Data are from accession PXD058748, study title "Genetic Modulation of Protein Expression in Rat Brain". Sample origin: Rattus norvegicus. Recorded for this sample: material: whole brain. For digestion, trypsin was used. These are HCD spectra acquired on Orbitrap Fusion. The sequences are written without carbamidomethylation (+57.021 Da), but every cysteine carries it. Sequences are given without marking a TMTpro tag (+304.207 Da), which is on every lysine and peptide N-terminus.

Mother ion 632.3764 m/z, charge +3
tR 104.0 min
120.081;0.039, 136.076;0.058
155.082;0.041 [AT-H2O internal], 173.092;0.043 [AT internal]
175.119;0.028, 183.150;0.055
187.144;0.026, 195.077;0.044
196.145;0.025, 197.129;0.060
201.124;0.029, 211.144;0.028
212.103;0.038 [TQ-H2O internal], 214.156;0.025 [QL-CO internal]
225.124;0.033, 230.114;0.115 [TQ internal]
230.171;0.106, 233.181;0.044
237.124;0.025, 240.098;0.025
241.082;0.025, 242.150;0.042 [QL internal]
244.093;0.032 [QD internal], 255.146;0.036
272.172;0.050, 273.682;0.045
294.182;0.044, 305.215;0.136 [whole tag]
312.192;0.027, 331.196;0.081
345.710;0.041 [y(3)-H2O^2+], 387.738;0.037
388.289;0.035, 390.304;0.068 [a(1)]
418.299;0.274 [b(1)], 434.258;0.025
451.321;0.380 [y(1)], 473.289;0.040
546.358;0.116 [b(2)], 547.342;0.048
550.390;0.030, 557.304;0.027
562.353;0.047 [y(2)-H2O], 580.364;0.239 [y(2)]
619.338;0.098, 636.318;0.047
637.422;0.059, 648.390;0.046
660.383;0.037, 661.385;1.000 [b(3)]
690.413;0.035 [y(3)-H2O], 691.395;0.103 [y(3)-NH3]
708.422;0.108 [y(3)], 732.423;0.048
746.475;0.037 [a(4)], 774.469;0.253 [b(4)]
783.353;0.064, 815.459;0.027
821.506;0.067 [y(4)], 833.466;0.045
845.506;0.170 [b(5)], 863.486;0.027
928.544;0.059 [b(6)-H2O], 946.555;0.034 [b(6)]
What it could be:
  LQDLATQLQEK (99%)
Precursor error: +2.8 ppm
Share of listed intensity explained: 68%
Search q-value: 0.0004
Precursor neutral mass: 1894.107 Da